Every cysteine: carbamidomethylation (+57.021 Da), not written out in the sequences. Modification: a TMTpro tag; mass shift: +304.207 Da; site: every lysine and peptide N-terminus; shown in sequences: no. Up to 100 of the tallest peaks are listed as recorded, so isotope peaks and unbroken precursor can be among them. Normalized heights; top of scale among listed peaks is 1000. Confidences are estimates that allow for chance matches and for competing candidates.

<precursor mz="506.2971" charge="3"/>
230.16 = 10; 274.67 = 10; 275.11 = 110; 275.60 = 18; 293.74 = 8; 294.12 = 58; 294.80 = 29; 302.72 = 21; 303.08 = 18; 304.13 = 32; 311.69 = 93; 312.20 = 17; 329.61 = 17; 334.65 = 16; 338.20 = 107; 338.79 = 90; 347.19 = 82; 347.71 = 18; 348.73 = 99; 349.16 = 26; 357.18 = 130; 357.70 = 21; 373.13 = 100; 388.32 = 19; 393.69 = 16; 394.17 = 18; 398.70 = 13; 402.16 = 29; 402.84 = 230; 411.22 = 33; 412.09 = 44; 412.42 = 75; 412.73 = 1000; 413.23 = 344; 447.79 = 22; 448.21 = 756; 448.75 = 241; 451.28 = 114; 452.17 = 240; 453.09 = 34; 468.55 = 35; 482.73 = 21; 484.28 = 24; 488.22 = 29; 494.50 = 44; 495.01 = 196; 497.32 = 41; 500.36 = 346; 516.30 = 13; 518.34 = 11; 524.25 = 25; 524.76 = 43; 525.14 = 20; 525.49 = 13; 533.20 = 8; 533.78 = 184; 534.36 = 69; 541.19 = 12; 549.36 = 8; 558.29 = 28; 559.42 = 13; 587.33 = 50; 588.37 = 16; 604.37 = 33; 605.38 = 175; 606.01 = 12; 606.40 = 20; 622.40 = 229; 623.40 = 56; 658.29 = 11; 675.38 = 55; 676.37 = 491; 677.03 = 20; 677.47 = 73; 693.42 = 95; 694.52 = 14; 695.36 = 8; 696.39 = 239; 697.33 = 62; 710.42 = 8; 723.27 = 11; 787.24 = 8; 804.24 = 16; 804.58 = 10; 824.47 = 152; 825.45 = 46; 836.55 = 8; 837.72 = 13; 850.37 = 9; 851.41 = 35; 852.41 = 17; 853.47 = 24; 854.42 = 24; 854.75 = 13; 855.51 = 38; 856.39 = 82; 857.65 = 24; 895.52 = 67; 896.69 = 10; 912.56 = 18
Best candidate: FPFQANGK
Posterior probability: 99%
Molecular formula: C59[13C]14H111N13[15N]4O17
Calculated mass: 1515.8695 Da
Precursor error: -0.0 ppm
Intensity explained: 59%
Backbone bonds with an ion: 5 of 7
Protein: Dihydrolipoyl dehydrogenase (KY5_0322, A0A291Q0T0)
Protein's organism: Streptomyces formicae
Assigned peaks: 311.69 -> y3 2+; 347.19 -> y4 2+; 348.73 -> b3 2+; 411.22 -> y5 2+; 412.73 -> b4 2+; 448.21 -> b5 2+; 451.28 -> y1; 452.17 -> b1; 453.09 -> b1 M+1; 500.36 -> precursor-H2O 3+; 533.78 -> b7 2+ or y7 2+; 604.37 -> y3-H2O; 605.38 -> y3-NH3; 622.40 -> y3; 623.40 -> y3 M+1; 676.37 -> y4-NH3; 693.42 -> y4; 694.52 -> y4 M+1; 696.39 -> b3; 697.33 -> b3 M+1; 824.47 -> b4; 825.45 -> b4 M+1; 895.52 -> b5; 896.69 -> b5 M+1

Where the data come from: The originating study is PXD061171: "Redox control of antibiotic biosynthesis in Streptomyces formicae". The sample was sourced from Streptomyces formicae. Proteolytic enzyme: trypsin. Mass spectrometer Orbitrap Eclipse, fragmentation CID. Low-resolution MS/MS; allow 0.5 m/z on fragment masses.